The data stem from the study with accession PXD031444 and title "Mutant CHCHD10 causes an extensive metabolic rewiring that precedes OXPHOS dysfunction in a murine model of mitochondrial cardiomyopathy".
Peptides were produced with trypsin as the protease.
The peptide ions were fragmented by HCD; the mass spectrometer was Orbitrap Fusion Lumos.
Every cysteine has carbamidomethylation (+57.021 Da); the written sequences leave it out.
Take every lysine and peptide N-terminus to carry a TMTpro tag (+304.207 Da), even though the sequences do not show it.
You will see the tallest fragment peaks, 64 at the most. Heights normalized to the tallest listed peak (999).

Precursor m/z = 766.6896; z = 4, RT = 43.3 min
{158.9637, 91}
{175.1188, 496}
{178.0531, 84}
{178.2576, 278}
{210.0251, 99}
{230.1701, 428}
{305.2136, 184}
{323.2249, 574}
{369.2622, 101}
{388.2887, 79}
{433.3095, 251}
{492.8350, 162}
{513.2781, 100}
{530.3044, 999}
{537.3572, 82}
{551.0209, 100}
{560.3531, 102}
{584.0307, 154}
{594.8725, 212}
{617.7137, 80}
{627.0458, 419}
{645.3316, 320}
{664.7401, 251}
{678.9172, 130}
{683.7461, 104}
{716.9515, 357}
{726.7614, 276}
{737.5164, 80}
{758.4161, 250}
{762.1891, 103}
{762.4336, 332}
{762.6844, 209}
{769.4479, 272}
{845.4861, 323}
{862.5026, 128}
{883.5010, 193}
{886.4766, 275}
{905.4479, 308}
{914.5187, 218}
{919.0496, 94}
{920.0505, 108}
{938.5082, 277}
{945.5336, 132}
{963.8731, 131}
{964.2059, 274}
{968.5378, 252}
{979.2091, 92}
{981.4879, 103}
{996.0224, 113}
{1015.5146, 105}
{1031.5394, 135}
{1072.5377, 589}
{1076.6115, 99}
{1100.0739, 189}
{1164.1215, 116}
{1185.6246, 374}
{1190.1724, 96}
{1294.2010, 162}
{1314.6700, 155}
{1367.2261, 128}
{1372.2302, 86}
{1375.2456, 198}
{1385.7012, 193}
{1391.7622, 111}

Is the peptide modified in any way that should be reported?
No.

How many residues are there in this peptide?
19 residues long.

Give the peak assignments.
175.1188: y1 +R; 530.3044: y4 +NLQ; 645.3316: y5 +D; 758.4161: y6 +I; 886.4766: y7 +Q; 1015.5146: y8 +E; 1072.5377: y9 +G; 1185.6246: y10 +L; 1314.6700: y11 +E; 1385.7012: y12 +A; 1164.1215: y18 2+; 737.5164: b1 +K; 369.2622: b1 2+; 560.3531: b7 3+; 584.0307: b8 3+ +A; 627.0458: b9 3+ +E; 664.7401: b10 3+ +L; 683.7461: b11 3+ +G; 726.7614: b12 3+ +E; 769.4479: b13 3+ +Q; 845.4861: b15 3+ +ID; 883.5010: b16 3+ +N; 963.8731: b18 3+ +LQ; 513.2781: y4-NH3; 762.1891: prec-H2O 4+; 762.4336: prec-NH3 4+; 305.2136: whole tag; 762.6844: prec-NH3 4+ M+1; 964.2059: b18 3+ M+1

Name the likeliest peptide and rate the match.
#1 KKHADSVAELGEQIDNLQR, firm, 99%

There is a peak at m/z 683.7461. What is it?
Ion: b11 3+. m/z: 683.7461. Corresponds to the first 11 residues (KKHADSVAELG), charge 3+.

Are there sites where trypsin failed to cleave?
2 (after K1 and K2).

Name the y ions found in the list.
y1, y4, y5, y6, y7, y8, y9, y10, y11, y12 and y18.